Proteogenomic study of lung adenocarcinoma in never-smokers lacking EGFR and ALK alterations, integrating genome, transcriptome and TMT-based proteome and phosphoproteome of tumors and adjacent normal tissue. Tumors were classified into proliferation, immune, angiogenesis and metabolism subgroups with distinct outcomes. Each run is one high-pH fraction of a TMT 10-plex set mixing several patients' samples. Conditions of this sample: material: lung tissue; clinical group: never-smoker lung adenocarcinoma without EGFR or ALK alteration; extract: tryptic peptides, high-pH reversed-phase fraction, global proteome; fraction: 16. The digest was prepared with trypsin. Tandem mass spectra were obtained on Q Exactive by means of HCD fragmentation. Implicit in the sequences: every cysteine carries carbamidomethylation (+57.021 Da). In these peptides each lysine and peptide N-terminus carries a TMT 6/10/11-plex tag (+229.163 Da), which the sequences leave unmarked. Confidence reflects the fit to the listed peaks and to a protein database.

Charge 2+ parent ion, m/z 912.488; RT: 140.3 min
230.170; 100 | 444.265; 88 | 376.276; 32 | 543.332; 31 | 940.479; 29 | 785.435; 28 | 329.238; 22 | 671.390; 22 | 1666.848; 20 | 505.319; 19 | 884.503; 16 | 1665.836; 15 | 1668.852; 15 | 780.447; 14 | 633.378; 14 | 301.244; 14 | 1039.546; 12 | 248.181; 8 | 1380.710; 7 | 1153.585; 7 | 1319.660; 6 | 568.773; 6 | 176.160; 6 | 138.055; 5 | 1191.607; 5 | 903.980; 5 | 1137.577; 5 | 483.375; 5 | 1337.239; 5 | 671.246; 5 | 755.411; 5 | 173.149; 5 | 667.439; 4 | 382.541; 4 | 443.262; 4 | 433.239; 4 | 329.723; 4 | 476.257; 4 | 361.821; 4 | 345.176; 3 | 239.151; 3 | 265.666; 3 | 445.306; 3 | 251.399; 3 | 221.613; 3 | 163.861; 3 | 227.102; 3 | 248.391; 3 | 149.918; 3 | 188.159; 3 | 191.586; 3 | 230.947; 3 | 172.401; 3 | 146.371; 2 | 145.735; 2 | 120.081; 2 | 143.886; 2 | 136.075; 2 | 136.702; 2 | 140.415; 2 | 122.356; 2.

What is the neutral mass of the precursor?
First m/z − 1.00728, then × 2: 1822.961 Da.

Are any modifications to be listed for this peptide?
The answer is no.

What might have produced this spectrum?
1. VDVQNVCFQEK (0.99)

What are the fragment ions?
120.081 = immonium F | 230.170 = intact tag | 301.244 = a1 | 329.238 = b1 | 376.276 = y1 | 444.265 = b2 | 505.319 = y2 | 543.332 = b3 | 633.378 = y3 | 671.390 = b4 | 780.447 = y4 | 785.435 = b5 | 884.503 = b6 | 903.980 = prec-NH3++ | 940.479 = y5 | 1039.546 = y6 | 1153.585 = y7 | 1191.607 = b8 | 1319.660 = b9 | 1380.710 = y9

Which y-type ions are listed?
y1, y2, y3, y4, y5, y6, y7 and y9.